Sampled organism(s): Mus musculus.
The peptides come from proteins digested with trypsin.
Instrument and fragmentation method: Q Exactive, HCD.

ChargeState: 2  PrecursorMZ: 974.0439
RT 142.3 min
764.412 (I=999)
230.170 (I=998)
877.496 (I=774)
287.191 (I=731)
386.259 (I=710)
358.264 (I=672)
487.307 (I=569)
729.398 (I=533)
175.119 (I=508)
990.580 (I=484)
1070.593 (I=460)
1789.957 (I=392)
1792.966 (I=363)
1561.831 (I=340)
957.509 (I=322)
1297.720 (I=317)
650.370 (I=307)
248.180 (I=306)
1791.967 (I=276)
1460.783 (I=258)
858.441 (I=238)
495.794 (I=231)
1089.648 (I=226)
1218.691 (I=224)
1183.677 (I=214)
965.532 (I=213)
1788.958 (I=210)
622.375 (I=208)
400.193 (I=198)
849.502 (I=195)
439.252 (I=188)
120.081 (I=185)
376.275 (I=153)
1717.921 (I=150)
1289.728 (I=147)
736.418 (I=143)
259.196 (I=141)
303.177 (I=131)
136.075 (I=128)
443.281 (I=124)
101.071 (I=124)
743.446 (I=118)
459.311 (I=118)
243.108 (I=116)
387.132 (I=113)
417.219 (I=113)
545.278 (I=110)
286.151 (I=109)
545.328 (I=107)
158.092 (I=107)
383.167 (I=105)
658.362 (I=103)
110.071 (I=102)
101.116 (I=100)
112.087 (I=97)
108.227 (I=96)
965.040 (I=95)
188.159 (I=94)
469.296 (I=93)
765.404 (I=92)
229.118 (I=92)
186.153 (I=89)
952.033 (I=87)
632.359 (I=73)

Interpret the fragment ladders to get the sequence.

Charge 2+ and m/z 974.0439 put the neutral mass of the precursor at 1946.073 Da.

y series, read from the C-terminus, starting from water plus a proton (19.018):
y1 175.119: +156.101 = R
y2 303.177: +128.058 = Q
y3 417.219: +114.042 = N
y4 545.278: +128.059 = Q
y5 658.362: +113.084 = L/I
y6 729.398: +71.036 = A
y7 858.441: +129.043 = E
y8 957.509: +99.068 = V
y9 1070.593: +113.084 = L/I
y10 1183.677: +113.084 = L/I
y11 1297.720: +114.043 = N
y12 1460.783: +163.063 = Y
y13 1561.831: +101.048 = T
Final y -> MH+: 385.25 = a gap, perhaps R, or G + V, after taking off the terminal +229.16

b series, reading in from the N-terminus, initial value a proton (1.007):
b1 287.191: +286.184 = G with the terminal +229.16
b2 386.259: +99.068 = V
b3 487.307: +101.048 = T
b4 650.370: +163.063 = Y
b5 764.412: +114.042 = N
b6 877.496: +113.084 = L/I
b7 990.580: +113.084 = L/I
b8 1089.648: +99.068 = V
b9 1218.691: +129.043 = E
b10 1289.728: +71.037 = A

[TMT6plex]-GVTYNIIVEALQNQR, calculated mass 1946.079 Da, is the peptide that was matched. Telling L from I takes more than these masses.

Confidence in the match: confident
What each peak is: imm(Q) = 101.071, imm(R-NH3) = 112.087, imm(Y) = 136.075, y1-NH3 = 158.092, y1 = 175.119, internal VE = 229.118, tag ion = 230.170, internal QN = 243.108, a1 = 259.196, y2-NH3 = 286.151, b1 = 287.191, y2 = 303.177, a2 = 358.264, b2 = 386.259, y3-NH3 = 400.193, y3 = 417.219, a3 = 459.311, b3-H2O = 469.296, b3 = 487.307, y4 = 545.278, a4 = 622.375, b4-H2O = 632.359, b4 = 650.370, y5 = 658.362, y6 = 729.398, a5 = 736.418, b5 = 764.412, a6 = 849.502, y7 = 858.441, b6 = 877.496, y8 = 957.509, prec-H2O(2+) = 965.040, prec-NH3(2+) = 965.532, b7 = 990.580, y9 = 1070.593, b8 = 1089.648, y10 = 1183.677, b9 = 1218.691, b10 = 1289.728, y11 = 1297.720, y12 = 1460.783, y13 = 1561.831